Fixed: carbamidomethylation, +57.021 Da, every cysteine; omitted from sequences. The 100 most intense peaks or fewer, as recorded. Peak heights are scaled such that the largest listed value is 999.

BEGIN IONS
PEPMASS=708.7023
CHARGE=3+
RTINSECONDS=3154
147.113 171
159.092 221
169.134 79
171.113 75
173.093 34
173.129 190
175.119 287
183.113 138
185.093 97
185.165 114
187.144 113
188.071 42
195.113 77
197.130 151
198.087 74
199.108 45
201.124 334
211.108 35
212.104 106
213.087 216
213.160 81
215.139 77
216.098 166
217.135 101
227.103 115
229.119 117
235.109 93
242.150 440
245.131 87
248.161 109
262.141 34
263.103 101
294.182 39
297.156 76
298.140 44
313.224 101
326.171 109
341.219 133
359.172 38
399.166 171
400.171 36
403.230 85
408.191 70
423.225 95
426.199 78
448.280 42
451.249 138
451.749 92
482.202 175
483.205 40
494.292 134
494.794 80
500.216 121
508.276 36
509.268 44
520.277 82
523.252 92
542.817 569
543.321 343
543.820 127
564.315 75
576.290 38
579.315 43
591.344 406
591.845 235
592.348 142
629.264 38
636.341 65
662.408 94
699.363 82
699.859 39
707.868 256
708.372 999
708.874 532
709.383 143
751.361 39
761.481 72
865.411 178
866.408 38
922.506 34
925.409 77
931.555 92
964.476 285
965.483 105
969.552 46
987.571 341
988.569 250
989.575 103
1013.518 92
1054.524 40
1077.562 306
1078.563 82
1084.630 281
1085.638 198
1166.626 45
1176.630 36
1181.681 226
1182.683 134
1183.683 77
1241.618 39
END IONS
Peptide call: EVSQPDWTPPPEVTLSLTK
Reliability: 99%
Matched intensity: 42%
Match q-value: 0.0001
Protein's organism: Mus musculus
Measured neutral mass: 2123.085 Da
Annotation:
y10²⁺	542.817
y11²⁺	591.344
y10²⁺ iso1	543.321
y9	987.571
a2	201.124
y10	1084.630
y9 iso1	988.569
y11²⁺ iso1	591.845
y11	1181.681
imm. W	159.092
y10 iso1	1085.638
internal PDW	399.166
y1	147.113
y11²⁺ iso2	592.348
y11 iso1	1182.683
y9²⁺	494.292
y10²⁺ iso2	543.820
internal PDWT	500.216
b2	229.119
internal PEV	326.171
y2	248.161
y9 iso2	989.575
internal PPEV	423.225
y6	662.408
b5-H2O	523.252
internal PPPEV	520.277
y9²⁺ iso1	494.794
b4-H2O	426.199
b8-H2O	925.409
y11 iso2	1183.683
y7	761.481
b3-H2O	298.140
y4	448.280
internal PDW iso1	400.171
b2-H2O	211.108

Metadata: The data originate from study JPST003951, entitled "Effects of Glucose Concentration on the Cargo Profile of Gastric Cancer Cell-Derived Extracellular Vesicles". The sample was sourced from Mus musculus. Conditions of this sample: strain: GAN-KP gastric cancer cells; material: extracellular vesicles from conditioned medium. The digestion used trypsin. Tandem mass spectra were obtained on Q Exactive.